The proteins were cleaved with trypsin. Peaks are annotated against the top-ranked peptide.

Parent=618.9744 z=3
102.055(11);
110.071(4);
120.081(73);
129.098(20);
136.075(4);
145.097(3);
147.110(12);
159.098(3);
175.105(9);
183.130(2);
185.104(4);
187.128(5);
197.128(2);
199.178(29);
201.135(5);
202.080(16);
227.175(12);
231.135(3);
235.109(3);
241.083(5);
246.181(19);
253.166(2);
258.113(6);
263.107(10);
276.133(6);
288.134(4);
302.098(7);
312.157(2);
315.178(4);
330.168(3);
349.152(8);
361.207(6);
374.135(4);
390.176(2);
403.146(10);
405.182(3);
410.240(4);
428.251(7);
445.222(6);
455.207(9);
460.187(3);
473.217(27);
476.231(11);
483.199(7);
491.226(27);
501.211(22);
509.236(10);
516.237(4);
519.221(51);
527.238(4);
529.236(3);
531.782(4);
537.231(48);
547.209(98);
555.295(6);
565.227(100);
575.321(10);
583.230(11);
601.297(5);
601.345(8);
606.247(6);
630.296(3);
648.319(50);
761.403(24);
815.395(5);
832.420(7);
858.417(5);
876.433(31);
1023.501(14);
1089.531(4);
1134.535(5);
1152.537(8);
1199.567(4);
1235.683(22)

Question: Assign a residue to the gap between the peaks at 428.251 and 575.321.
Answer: A gap of 147.070 fits phenylalanine (F), residue mass 147.068.

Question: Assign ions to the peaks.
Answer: y1 at 147.11, y2 at 246.18, y3 at 361.21, y4 at 476.23, y6 at 648.32, y7 at 761.40, y8 at 876.43, y9 at 1023.50, y10 at 1152.54, b2 at 227.18, b4 at 428.25, b5 at 575.32, b7 at 832.42, y8-H2O at 858.42, y10-H2O at 1134.54, b4-H2O at 410.24, b7-NH3 at 815.40, a2 at 199.18, ADD internal at 302.10, DLT-H2O internal at 312.16, DLT internal at 330.17, SNF internal at 349.15, NFQ internal at 390.18, TADD internal at 403.15, NFQE internal at 519.22, imm. E at 102.06, imm. F at 120.08

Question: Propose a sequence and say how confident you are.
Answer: IISNFQEFDLTADDVK
Reliability: near certain

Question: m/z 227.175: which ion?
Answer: m/z: 227.175 | Ion: b2 | Description: the first 2 residues (II), charge 1+